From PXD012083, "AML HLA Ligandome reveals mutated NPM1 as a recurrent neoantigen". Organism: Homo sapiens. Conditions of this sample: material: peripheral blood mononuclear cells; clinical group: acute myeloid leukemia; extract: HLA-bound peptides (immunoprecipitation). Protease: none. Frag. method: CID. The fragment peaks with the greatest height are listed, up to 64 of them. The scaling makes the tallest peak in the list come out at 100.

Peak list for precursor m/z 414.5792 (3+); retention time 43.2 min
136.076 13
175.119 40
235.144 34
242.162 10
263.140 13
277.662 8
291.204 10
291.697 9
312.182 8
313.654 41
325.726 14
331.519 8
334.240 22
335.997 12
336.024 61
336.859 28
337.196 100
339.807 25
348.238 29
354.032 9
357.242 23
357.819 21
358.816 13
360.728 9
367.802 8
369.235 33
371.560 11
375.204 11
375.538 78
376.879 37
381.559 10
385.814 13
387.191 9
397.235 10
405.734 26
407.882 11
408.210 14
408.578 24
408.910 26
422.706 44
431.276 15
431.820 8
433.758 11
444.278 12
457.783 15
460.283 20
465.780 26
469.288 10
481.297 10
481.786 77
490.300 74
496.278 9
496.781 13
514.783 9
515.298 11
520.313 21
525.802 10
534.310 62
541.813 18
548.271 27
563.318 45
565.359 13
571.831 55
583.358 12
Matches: {"VYIERLRHR": "99%"}
Modifications: none; Theoretical neutral mass: 1240.7153 Da; Mass error: +0.4 ppm; Intensity explained: 38%; Backbone bonds with an ion: 6 of 8; Observed mass: 1240.716 Da; Order not fixed by the main ion series: R5-R7
Marked peaks: [(136.076, "imm Y"), (175.119, "y1"), (235.144, "a2"), (263.140, "b2"), (312.182, "y2"), (369.235, "y5++"), (381.559, "y8+++"), (408.578, "precursor-H2O+++"), (408.910, "precursor-H2O+++ isotope"), (433.758, "y6++"), (465.780, "b7++"), (481.297, "y7-H2O++"), (481.786, "y7-NH3++"), (490.300, "y7++"), (525.802, "b8-NH3++"), (534.310, "b8++"), (563.318, "y8-NH3++"), (571.831, "y8++")]